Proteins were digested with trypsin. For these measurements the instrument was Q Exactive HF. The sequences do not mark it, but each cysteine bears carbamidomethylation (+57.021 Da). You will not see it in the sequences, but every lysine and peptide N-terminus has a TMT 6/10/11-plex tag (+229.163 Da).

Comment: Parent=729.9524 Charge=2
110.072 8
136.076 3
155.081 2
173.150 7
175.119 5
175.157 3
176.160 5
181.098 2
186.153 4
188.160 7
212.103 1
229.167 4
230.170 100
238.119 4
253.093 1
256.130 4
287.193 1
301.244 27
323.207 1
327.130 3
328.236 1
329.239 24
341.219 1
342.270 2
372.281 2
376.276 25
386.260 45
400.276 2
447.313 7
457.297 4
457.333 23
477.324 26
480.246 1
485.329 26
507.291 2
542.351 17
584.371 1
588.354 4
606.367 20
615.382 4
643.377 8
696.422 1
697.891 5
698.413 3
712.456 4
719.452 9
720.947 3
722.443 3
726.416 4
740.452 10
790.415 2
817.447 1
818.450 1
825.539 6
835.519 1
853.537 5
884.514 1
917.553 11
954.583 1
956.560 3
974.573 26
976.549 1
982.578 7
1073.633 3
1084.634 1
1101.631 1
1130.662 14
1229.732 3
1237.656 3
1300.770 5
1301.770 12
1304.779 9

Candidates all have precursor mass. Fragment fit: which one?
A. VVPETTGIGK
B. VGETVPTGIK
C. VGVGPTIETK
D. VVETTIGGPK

Best fit: C

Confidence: 99%
Peaks accounted for: 155.081 (int. GP), 230.170 (cleaved tag), 238.119 (int. GPT-H2O), 256.130 (int. GPT), 301.244 (a1), 329.239 (b1), 376.276 (y1), 386.260 (b2), 457.333 (a3), 477.324 (y2), 485.329 (b3), 542.351 (b4), 588.354 (y3-H2O), 606.367 (y3), 712.456 (a6), 719.452 (y4), 720.947 (parent-H2O 2+), 722.443 (b6-H2O), 740.452 (b6), 825.539 (a7), 835.519 (b7-H2O), 853.537 (b7), 917.553 (y6), 954.583 (a8), 956.560 (y7-H2O), 974.573 (y7), 982.578 (b8), 1073.633 (y8), 1130.662 (y9)